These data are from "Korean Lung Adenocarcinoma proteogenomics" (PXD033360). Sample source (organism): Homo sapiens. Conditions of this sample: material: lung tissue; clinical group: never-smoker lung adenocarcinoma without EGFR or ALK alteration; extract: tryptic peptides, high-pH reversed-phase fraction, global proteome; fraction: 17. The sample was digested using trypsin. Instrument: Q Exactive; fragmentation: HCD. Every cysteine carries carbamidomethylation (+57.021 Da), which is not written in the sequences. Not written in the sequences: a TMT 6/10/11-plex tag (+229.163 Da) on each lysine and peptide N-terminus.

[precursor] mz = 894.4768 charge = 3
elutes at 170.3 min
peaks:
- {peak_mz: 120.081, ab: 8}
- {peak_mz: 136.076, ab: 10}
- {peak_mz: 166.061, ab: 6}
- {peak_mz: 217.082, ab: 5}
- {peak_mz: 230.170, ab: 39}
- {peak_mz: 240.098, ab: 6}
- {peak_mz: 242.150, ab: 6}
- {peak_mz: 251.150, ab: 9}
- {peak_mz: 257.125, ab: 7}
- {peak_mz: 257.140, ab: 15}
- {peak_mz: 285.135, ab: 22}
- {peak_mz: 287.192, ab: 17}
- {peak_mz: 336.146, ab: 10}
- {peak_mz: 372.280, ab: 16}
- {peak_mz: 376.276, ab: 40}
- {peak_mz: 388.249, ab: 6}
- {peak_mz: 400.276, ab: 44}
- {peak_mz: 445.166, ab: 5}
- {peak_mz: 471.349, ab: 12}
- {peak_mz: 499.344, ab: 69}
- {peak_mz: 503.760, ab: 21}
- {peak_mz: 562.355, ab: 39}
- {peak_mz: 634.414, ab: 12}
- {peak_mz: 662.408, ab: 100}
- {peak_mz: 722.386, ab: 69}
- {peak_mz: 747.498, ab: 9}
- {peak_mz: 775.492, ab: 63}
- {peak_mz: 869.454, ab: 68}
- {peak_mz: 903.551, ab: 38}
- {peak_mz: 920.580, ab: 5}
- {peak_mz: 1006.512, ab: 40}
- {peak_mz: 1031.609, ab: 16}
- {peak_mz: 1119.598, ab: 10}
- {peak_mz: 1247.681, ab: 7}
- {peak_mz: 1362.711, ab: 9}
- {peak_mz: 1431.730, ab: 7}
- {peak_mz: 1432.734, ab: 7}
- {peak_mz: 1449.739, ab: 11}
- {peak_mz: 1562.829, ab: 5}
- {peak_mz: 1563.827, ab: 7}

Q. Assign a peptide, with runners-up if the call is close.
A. GLVYIQQTDDSLIHFCWK
Posterior probability: 99%
Alternative assignments: none in contention

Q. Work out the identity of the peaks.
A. 120.081 imm(F) | 136.076 imm(Y) | 217.082 int. TD | 230.170 intact tag | 242.150 int. IQ | 251.150 int. IH | 257.125 int. QQ | 257.140 int. HF-CO | 285.135 int. HF | 287.192 b1 | 372.280 a2 | 376.276 y1 | 400.276 b2 | 445.166 int. HFC | 471.349 a3 | 499.344 b3 | 503.760 y5(2+) | 562.355 y2 | 634.414 a4 | 662.408 b4 | 722.386 y3 | 747.498 a5 | 775.492 b5 | 869.454 y4 | 903.551 b6 | 1006.512 y5 | 1031.609 b7 | 1119.598 y6 | 1247.681 b9 | 1362.711 b10 | 1431.730 b11-H2O | 1432.734 b11-H2O iso1 | 1449.739 b11 | 1562.829 b12 | 1563.827 b12 iso1

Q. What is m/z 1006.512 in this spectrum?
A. m/z 1006.512 represents y5, namely the last 5 residues (HFCWK), charge 1+.